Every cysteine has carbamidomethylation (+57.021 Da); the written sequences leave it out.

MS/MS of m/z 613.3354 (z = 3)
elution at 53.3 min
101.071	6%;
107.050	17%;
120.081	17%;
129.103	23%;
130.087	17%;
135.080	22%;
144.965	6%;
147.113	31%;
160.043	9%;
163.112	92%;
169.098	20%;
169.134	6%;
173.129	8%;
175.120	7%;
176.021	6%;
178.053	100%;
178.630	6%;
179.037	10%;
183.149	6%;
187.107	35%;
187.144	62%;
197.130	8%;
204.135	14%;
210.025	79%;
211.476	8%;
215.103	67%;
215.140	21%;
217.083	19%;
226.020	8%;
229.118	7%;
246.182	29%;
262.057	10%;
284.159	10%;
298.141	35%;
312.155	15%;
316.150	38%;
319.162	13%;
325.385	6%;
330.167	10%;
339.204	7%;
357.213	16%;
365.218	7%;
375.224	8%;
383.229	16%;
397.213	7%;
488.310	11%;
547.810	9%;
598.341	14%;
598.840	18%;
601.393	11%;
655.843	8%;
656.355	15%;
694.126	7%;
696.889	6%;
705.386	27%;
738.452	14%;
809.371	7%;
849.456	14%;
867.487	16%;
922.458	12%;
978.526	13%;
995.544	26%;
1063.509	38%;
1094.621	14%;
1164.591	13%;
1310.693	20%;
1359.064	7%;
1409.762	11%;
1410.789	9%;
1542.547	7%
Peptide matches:
- VDTIVDTVQEHLIEVK (prob. 99%)
Modified residues: none
Share of listed intensity explained: 41%
Backbone bonds with an ion: 14 of 15
Annotated peaks: immonium Q at 101.071 | y1-H2O+ at 129.103 | y1-NH3+ at 130.087 | y1+ at 147.113 | a2+ at 187.107 | b2+ at 215.103 | y2+ at 246.182 | b3-H2O+ at 298.141 | int. DTI-H2O at 312.155 | b3+ at 316.150 | int. DTI at 330.167 | y3-H2O+ at 357.213 | y3+ at 375.224 | y4+ at 488.310 | y9++ at 547.810 | y10++ at 598.341 | y10++ M+1 at 598.840 | y5+ at 601.393 | y11++ at 655.843 | y12++ at 705.386 | y6+ at 738.452 | y7+ at 867.487 | y8-NH3+ at 978.526 | y8+ at 995.544 | y9+ at 1094.621 | y11+ at 1310.693 | y12+ at 1409.762

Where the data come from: Proteolysis was carried out with trypsin. MS2 spectra: HCD, acquired on Q Exactive.